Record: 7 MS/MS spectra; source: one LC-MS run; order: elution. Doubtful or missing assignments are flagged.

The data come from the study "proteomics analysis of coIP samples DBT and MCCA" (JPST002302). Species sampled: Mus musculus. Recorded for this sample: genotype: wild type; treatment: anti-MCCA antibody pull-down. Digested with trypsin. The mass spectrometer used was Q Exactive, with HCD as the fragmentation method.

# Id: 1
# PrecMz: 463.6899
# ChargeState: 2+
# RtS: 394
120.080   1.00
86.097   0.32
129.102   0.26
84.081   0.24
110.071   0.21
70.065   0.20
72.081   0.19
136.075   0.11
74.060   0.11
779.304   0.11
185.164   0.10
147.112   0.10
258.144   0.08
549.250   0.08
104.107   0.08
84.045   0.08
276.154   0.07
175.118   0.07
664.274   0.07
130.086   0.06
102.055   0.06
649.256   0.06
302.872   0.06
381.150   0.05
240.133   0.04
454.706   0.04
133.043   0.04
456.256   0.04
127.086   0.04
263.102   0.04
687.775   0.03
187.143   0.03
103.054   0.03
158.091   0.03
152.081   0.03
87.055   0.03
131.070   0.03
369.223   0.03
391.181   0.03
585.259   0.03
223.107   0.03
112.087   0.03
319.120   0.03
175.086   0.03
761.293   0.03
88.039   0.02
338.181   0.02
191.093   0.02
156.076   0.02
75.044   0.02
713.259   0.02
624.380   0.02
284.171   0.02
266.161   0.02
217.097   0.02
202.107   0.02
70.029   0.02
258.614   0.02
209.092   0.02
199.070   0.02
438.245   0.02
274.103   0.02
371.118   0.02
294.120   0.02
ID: FN[+0.9840]DGTDEK
Match confidence: 0.99
Modifications: deamidation on N2
Backbone bonds with an ion: 6 of 7
Protein: ATP synthase F(1) complex subunit alpha, mitochondrial (Atp5f1a, Q03265)
Location: 232-239
Organism: Mus musculus
Observed mass: 925.365 Da
Identified fragments: 74.060: immonium T, 84.045: immonium E-H2O, 84.081: immonium K-NH3, 88.039: immonium D, 102.055: immonium E, 120.080: immonium F, 129.102: y1-H2O, 130.086: y1-NH3, 147.112: y1, 258.144: y2-H2O, 263.102: b2, 274.103: DGT internal, 276.154: y2, 381.150: y7-H2O++, 391.181: y3, 549.250: y5, 664.274: y6, 761.293: y7-H2O, 779.304: y7

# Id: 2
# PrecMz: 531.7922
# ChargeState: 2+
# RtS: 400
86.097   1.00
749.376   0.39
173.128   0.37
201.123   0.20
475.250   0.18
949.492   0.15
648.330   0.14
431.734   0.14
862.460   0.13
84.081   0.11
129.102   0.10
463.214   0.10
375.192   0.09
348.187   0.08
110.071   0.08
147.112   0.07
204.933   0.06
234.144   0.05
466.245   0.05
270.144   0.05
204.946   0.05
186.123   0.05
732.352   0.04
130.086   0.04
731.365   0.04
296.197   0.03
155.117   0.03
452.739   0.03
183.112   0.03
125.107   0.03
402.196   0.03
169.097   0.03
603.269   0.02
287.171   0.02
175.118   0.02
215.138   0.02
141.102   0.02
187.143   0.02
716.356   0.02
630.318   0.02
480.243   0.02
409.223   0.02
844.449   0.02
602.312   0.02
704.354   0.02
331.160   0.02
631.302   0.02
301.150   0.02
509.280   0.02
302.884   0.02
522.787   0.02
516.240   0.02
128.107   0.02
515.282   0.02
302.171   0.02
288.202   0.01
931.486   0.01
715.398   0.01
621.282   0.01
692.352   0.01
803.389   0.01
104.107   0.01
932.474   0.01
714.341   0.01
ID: LSITK[+57.0215]DNSK
Match confidence: 0.75
Observed mass: 1061.570 Da
Identified fragments: 84.081: immonium K-NH3, 86.097: immonium L/I, 129.102: y1-H2O, 130.086: y1-NH3, 147.112: y1, 173.128: a2, 183.112: b2-H2O, 187.143: IT-CO internal, 201.123: b2, 215.138: IT internal, 234.144: y2, 287.171: TK[+57.0215] internal, 296.197: b3-H2O, 301.150: K[+57.0215]D internal, 302.171: SIT internal, 331.160: y3-NH3, 348.187: y3, 375.192: y6++, 402.196: TK[+57.0215]D internal, 431.734: y7++, 463.214: y4, 466.245: y8-H2O++, 475.250: y8++, 515.282: ITK[+57.0215]D internal, 516.240: TK[+57.0215]DN internal, 522.787: parent-H2O++, 630.318: y5-H2O, 631.302: y5-NH3, 648.330: y5, 715.398: b6, 731.365: y6-H2O, 732.352: y6-NH3, 749.376: y6, 844.449: y7-H2O, 862.460: y7, 931.486: y8-H2O, 932.474: y8-NH3, 949.492: y8

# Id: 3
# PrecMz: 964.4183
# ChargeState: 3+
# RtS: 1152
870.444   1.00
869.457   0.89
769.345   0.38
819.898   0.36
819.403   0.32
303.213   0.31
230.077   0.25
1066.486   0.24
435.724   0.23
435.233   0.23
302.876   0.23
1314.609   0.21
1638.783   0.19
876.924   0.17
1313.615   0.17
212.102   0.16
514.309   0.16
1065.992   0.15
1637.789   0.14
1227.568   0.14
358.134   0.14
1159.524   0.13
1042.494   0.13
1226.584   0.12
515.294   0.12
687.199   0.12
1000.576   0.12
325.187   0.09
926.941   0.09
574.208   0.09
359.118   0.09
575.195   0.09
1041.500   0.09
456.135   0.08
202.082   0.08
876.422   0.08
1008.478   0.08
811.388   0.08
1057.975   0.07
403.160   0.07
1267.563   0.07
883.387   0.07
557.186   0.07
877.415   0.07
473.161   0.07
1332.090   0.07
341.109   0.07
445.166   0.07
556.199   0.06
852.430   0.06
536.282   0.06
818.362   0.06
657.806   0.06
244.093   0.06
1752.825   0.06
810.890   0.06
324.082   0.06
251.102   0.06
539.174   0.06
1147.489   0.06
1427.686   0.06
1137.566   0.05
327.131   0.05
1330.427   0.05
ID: NDQDTWDYTNPNLSGQGDPGSNPN[+0.9840]KR
Match confidence: 0.60
Could also be: NDQDTWDYTNPNLSGQGDPGSN[+0.9840]PNKR, 0.25; NDQDTWDYTNPNLSGQ[+0.9840]GDPGSNPNKR, 0.10
Protein: Heterogeneous nuclear ribonucleoprotein L (Hnrnpl, Q8R081)
Location: 275-300
Organism: Mus musculus
Observed mass: 2890.233 Da
Identified fragments under the best match: 202.082: a2, 212.102: NP internal, 230.077: b2, 244.093: DQ internal, 303.213: y2, 325.187: PNL internal, 327.131: NPN[+0.9840] internal, 341.109: b3-NH3, 358.134: b3, 359.118: DQD internal, 403.160: DTW internal, 435.724: y8++, 445.166: a4, 456.135: b4-NH3, 473.161: b4, 515.294: y4, 556.199: b5-H2O, 557.186: b5-NH3, 574.208: b5, 657.806: y13++, 810.890: y16-H2O++, 811.388: y16-NH3++, 819.898: y16++, 852.430: y8-H2O, 870.444: y8, 876.924: y17++, 1042.494: y10, 1057.975: y20-NH3++, 1066.486: y20++, 1159.524: y21++, 1227.568: y12, 1267.563: y23++, 1314.609: y13, 1427.686: y14, 1638.783: y16, 1752.825: y17

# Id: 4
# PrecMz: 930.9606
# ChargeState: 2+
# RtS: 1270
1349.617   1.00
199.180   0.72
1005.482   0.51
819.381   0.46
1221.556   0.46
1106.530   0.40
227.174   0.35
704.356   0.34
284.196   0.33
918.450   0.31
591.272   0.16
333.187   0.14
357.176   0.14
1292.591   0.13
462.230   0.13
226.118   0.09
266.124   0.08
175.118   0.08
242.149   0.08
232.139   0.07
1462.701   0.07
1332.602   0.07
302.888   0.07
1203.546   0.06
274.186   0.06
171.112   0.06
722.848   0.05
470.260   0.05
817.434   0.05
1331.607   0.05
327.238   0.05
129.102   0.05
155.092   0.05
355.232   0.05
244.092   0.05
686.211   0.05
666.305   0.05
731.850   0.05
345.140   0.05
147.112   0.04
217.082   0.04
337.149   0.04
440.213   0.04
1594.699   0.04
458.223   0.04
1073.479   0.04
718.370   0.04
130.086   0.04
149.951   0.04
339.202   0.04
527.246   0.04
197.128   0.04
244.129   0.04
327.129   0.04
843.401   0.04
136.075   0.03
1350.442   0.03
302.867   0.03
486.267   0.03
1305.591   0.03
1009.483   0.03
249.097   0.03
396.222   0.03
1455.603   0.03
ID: ERILGADTSVDLEETGR
Match confidence: 0.90
Modifications: none
Backbone bonds with an ion: 14 of 16
Protein: ATP synthase F(1) complex subunit alpha, mitochondrial (Atp5f1a, Q03265)
Location: 57-73
Organism: Mus musculus
Observed mass: 1859.907 Da
Peptide ends: one end was not made by the enzyme
Identified fragments: 171.112: LG internal, 175.118: y1, 199.180: IL-CO internal, 217.082: DT internal, 227.174: IL internal, 232.139: y2, 242.149: LGA internal, 244.092: GAD internal, 284.196: ILG internal, 333.187: y3, 345.140: GADT internal, 355.232: ILGA internal, 357.176: LGAD internal, 462.230: y4, 591.272: y5, 666.305: y13-H2O++, 704.356: y6, 722.848: y14-H2O++, 731.850: y14++, 819.381: y7, 918.450: y8, 1005.482: y9, 1106.530: y10, 1203.546: y11-H2O, 1221.556: y11, 1292.591: y12, 1331.607: y13-H2O, 1332.602: y13-H2O isotope, 1349.617: y13, 1462.701: y14

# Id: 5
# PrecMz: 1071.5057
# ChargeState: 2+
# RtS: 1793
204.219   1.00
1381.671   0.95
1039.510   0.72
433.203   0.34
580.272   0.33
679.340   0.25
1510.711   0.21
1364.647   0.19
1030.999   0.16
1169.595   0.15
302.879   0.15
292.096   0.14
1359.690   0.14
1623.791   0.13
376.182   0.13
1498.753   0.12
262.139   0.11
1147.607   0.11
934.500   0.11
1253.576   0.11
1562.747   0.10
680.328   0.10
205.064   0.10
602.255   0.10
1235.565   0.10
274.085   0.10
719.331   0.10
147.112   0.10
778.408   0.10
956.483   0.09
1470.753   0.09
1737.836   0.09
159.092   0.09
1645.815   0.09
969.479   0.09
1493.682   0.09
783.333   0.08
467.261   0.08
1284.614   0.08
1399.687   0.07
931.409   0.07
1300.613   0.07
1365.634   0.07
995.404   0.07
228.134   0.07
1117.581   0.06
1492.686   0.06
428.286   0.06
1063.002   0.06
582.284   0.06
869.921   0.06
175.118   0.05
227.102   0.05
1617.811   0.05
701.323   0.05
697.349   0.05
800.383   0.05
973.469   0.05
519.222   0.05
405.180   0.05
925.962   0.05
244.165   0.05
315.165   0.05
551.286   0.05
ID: GM[+15.9949]SLNLEPDNVGVVVFGNDK, carrying a sodium ion in place of a proton (+21.982 Da) at an undetermined site
Match confidence: 0.90
Protein: ATP synthase F(1) complex subunit alpha, mitochondrial (Atp5f1a, Q03265)
Location: 104-123
Organism: Mus musculus
Observed mass: 2140.997 Da
Identified fragments: 147.112: y1, 205.064: b2, 227.102: EP internal, 228.134: LN internal, 262.139: y2, 274.085: b3-H2O, 292.096: b3, 315.165: SLN internal, 376.182: y3, 405.180: b4, 433.203: y4, 519.222: b5, 580.272: y5, 679.340: y6, 697.349: b7-CH4SO, 778.408: y7, 925.962: y17++, 931.409: b9-CH4SO, 934.500: y9, 969.479: y18++, 995.404: b9, 1039.510: parent-CH4SO++, 1063.002: parent-NH3++, 1147.607: y11, 1284.614: y12, 1300.613: b13-CH4SO, 1364.647: y13-NH3, 1381.671: y13, 1399.687: b14-CH4SO, 1493.682: y14-NH3, 1498.753: b15-CH4SO, 1510.711: y14, 1562.747: b15, 1623.791: y15, 1645.815: b16-CH4SO, 1737.836: y16

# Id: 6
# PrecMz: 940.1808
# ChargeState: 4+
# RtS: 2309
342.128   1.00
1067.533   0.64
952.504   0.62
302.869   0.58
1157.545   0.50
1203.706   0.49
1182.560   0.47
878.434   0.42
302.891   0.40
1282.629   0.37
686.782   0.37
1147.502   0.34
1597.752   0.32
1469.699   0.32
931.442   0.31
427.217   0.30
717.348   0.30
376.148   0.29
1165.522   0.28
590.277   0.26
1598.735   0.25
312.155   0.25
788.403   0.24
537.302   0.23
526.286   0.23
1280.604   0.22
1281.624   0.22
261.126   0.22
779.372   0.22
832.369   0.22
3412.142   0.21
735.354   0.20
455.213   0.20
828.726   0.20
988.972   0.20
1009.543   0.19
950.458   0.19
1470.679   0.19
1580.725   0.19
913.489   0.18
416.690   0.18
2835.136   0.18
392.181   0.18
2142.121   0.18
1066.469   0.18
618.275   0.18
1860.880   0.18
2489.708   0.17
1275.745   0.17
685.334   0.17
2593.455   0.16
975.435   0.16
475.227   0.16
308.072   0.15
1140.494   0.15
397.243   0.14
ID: QVTLTC[+57.0215]M[+15.9949]VTDFMPEDIYVEWTNN[+0.9840]GKTELNYK as its M+1 isotope
Match confidence: 0.60
Observed mass: 3756.694 Da (M+1 peak)
Identified fragments: 312.155: b3-NH3, 342.128: PED internal, 392.181: DIY internal, 455.213: PEDI internal, 526.286: b5-NH3, 537.302: y4, 618.275: PEDIY internal, 685.334: b6-H2O, 717.348: PEDIYV internal, 832.369: b7-H2O, 931.442: b8-H2O, 952.504: y8, 1067.533: y9, 1147.502: b10-H2O, 1157.545: y19++, 1165.522: b10, 1282.629: y11, 1580.725: y13-NH3, 1597.752: y13

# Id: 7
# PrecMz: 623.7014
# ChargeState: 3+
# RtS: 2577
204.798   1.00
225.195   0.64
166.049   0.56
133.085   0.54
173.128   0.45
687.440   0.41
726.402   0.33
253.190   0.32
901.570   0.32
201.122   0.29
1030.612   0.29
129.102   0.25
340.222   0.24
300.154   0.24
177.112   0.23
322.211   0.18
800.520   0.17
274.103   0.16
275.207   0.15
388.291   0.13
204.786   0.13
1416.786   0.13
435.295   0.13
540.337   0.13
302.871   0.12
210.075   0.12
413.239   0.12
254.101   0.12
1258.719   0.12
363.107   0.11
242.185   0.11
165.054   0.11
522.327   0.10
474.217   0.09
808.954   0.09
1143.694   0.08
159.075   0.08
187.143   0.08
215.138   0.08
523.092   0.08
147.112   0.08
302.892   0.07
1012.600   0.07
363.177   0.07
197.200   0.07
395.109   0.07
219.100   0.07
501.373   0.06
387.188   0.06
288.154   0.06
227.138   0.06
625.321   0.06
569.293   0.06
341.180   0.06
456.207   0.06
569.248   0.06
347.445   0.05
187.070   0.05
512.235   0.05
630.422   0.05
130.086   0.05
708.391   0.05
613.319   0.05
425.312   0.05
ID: [+26.0157]-ILSISADIETIGEILKK
Match confidence: 0.85
Modifications: an acetaldehyde adduct on the N-terminus
Backbone bonds with an ion: 15 of 16
Protein: Heterogeneous nuclear ribonucleoprotein K (Hnrnpk, P61979)
Location: 87-103
Organism: Mus musculus
Observed mass: 1868.082 Da
Identified fragments: 129.102: y1-H2O, 130.086: y1-NH3, 147.112: y1, 159.075: SA internal, 173.128: LS-CO internal, 187.070: AD internal, 187.143: TI-CO internal, 201.122: LS internal, 215.138: TI internal, 225.195: a2, 242.185: LK internal, 253.190: b2, 274.103: SAD internal, 275.207: y2, 288.154: SIS internal, 300.154: ADI internal, 322.211: b3-H2O, 340.222: b3, 387.188: ISAD internal, 388.291: y3, 413.239: IGEI internal, 435.295: b4-H2O, 501.373: y4, 522.327: b5-H2O, 540.337: b5, 630.422: y5, 687.440: y6, 708.391: b7-H2O, 726.402: b7, 800.520: y7, 808.954: y15++, 901.570: y8, 1012.600: y9-H2O, 1030.612: y9, 1143.694: y10, 1258.719: y11, 1416.786: y13